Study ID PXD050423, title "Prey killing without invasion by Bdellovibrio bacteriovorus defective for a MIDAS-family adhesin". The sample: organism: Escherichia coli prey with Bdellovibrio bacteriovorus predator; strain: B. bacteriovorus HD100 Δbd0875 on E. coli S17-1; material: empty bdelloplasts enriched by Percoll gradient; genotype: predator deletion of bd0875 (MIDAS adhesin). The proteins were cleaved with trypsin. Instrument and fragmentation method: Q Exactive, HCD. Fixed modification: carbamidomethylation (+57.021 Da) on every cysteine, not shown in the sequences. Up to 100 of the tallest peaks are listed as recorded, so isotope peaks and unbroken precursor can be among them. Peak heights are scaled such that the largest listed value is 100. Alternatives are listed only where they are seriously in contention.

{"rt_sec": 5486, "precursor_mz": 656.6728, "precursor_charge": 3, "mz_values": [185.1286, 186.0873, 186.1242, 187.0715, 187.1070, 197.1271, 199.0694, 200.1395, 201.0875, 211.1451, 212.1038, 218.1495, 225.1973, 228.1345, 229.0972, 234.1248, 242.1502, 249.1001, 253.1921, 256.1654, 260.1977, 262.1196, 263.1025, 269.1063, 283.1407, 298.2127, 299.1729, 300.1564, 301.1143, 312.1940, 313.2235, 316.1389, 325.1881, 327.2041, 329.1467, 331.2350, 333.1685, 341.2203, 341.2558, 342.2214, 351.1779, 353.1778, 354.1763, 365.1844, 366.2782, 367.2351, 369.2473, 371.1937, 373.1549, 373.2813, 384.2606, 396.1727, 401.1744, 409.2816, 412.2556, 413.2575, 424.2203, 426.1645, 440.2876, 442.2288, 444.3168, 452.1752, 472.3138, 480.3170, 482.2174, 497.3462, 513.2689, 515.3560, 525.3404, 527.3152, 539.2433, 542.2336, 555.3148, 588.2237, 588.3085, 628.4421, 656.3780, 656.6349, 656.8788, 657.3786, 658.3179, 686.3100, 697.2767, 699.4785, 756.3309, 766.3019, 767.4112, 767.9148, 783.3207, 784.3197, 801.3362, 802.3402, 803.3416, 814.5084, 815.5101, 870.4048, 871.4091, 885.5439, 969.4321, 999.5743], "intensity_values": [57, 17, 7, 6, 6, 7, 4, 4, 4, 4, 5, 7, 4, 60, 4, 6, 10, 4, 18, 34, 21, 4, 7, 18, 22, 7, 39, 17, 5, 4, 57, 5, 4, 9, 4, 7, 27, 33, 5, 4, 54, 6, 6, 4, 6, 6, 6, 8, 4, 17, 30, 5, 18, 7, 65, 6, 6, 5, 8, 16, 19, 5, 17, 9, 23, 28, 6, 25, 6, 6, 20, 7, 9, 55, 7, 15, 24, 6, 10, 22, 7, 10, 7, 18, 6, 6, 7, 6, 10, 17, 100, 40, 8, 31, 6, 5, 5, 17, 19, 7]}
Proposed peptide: NVHMGFDPANADALAALLK, confident, 99%
Elemental formula: C87H138N24O26S
Calculated mass: 1966.9935 Da
Peak identities:
186.1242,a_2
256.1654,int(ALA)
260.1977,y_2
283.1407,int(PAN)
298.2127,int(ALL)
300.1564,int(DAL)
301.1143,int(NAD)
327.2041,int(ALAA)
333.1685,b_3-H2O
351.1779,b_3
354.1763,int(PANA)
371.1937,int(ADAL)
373.2813,y_3
401.1744,b_7 2+
444.3168,y_4
482.2174,b_4
515.3560,y_5
539.2433,b_5
542.2336,b_10 2+
628.4421,y_6
658.3179,a_6
686.3100,b_6
699.4785,y_7
783.3207,b_7-H2O
784.3197,b_7-NH3
801.3362,b_7
802.3402,b_7 isotope
803.3416,b_7 2nd isotope
814.5084,y_8
815.5101,y_8 isotope
885.5439,y_9
969.4321,b_9
999.5743,y_10